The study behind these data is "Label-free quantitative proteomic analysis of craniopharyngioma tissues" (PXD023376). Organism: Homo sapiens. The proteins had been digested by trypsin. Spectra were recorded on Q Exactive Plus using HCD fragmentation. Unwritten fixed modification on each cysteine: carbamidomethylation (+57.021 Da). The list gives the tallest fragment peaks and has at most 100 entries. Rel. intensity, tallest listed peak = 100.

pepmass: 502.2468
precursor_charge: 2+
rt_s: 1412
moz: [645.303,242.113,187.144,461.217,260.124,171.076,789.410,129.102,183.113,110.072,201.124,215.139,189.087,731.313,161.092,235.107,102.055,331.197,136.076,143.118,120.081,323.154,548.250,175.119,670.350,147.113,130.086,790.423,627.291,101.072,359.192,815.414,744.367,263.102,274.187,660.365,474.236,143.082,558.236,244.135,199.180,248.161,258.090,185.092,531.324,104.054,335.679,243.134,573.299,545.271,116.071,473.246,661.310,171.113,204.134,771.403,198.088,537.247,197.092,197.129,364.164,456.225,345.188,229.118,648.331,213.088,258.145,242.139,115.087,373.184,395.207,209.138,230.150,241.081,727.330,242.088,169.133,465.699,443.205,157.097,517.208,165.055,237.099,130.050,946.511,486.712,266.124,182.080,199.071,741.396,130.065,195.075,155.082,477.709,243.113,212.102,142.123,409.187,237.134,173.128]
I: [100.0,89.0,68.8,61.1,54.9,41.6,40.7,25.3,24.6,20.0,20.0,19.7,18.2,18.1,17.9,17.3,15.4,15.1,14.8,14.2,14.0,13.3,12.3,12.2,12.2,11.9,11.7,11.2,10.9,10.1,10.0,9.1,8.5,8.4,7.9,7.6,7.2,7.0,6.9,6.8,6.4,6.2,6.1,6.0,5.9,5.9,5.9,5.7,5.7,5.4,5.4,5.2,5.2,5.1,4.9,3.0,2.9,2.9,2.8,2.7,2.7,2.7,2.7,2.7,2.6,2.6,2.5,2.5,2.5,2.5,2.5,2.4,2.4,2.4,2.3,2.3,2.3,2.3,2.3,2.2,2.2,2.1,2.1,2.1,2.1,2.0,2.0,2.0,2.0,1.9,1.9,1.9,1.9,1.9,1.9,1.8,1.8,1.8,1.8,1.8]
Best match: TSAVPSPCGK
P(correct): 0.99
Modifications: only the fixed ones | Elemental formula: C41H70N12O15S | Monoisotopic mass: 1002.4804 Da | Intensity explained: 52% | Backbone bonds with an ion: 8 of 9 | Protein: Very long-chain specific acyl-CoA dehydrogenase, mitochondrial (ACADVL, P49748) | Protein positions: 230-239 | Taxon: Homo sapiens | Order not fixed by the main ion series: T1-S2
Ion assignments: 147.11: y1, 204.13: y2, 364.16: y3, 461.22: y4, 548.25: y5, 645.30: y6, 323.15: y6^2, 744.37: y7, 815.41: y8, 189.09: b2, 260.12: b3, 359.19: b4, 129.10: y1-H2O, 130.09: y1-NH3, 627.29: y6-H2O, 443.21: y9-NH3^2, 171.08: b2-H2O, 242.11: b3-H2O, 161.09: a2, 331.20: a4, 143.12: internal-AV-CO, 157.10: internal-PS-CO, 169.13: internal-VP-CO, 171.11: internal-AV, 185.09: internal-PS, 197.13: internal-VP, 258.09: internal-PC, 258.15: internal-SAV